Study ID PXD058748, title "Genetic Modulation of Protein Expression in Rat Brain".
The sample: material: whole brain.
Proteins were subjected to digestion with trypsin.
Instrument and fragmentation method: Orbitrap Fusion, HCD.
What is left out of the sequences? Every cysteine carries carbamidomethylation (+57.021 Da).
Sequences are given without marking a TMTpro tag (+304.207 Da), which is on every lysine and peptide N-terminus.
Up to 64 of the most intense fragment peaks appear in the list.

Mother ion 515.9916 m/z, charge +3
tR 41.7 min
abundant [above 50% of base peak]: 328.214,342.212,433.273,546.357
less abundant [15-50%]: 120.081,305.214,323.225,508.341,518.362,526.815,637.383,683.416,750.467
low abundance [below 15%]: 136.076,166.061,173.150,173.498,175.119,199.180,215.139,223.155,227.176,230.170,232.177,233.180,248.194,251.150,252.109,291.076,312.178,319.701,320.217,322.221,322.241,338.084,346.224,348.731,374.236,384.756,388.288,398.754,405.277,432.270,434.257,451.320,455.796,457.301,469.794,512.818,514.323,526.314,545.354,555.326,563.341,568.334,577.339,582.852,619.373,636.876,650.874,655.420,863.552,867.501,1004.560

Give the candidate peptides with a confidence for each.
#1 QIHILEGK - firm

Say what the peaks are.
199.180 = int IL-CO, 223.155 = int IH-CO, 227.176 = int IL, 251.150 = int IH, 305.214 = intact tag, 342.212 = b3 2+, 398.754 = b4 2+, 405.277 = a1, 433.273 = b1, 451.320 = y1, 508.341 = y2, 518.362 = a2, 546.357 = b2, 619.373 = y3-H2O, 637.383 = y3, 655.420 = a3, 683.416 = b3, 750.467 = y4, 863.552 = y5